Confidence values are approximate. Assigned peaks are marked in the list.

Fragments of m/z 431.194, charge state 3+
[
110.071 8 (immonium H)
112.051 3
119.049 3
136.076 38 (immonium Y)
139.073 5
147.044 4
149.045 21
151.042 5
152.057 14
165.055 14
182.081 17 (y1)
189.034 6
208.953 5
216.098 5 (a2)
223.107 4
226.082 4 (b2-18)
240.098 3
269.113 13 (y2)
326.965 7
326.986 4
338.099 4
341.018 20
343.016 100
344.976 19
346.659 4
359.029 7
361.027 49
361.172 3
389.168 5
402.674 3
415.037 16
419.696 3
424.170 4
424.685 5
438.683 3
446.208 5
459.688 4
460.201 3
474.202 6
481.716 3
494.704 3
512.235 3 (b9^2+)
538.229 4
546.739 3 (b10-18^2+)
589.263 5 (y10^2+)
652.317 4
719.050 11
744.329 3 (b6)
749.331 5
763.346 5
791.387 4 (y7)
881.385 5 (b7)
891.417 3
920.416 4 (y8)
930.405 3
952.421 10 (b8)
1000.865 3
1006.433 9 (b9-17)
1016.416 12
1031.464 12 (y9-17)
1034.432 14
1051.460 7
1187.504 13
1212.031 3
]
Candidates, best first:
* NEQESRHAASY	99%
Modifications: none
Elemental formula: C52H78N18O21
Theoretical neutral mass: 1290.5589 Da
Bond coverage: 8 of 10
Protein: RalBP1-associated Eps domain-containing protein 1 (REPS1, Q96D71)
Position in protein: 106-116
Organism: Homo sapiens
Observed mass: 1290.560 Da

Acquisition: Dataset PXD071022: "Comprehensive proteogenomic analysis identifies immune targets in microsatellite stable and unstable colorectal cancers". The sample originates from Homo sapiens. The peptides were not produced by a protease digestion step. Note that the instrument was Orbitrap Ascend.